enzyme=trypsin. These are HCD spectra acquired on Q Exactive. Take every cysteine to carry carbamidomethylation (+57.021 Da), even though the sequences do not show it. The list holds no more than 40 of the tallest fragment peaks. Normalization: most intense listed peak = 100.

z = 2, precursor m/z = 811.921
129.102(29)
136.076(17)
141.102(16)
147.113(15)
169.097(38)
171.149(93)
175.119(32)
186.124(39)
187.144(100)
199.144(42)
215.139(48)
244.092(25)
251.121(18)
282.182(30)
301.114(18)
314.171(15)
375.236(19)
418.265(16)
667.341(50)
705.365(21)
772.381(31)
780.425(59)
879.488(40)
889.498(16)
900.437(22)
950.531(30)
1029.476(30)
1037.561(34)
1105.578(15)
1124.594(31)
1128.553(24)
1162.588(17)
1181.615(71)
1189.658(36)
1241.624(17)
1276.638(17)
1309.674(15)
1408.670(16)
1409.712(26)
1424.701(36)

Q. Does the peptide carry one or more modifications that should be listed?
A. No modifications to list.

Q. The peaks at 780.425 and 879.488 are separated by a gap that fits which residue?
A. The gap comes to 99.063. The residue that fits is valine (V), residue mass 99.068.

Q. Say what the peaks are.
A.
136.076 imm. Y
171.149 a2
175.119 y1
199.144 b2
244.092 int. DQ
301.114 int. DQG
314.171 b3
375.236 y3
667.341 y5
780.425 y6
879.488 y7
950.531 y8
1037.561 y9
1124.594 y10
1181.615 y11
1309.674 y12
1424.701 y13

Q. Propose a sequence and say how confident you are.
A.
* VVDQGSSAVLYESLR (near certain)

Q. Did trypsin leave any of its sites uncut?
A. No site was missed.

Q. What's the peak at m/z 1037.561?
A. The signal at m/z 1037.561 is annotated y9: the last 9 residues (SAVLYESLR), charge 1+.

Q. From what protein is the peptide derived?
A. G-protein coupled receptors family 1 profile domain-containing protein (NEMVEDRAFT_v1g244471, A7SDA7), residues 709 to 723.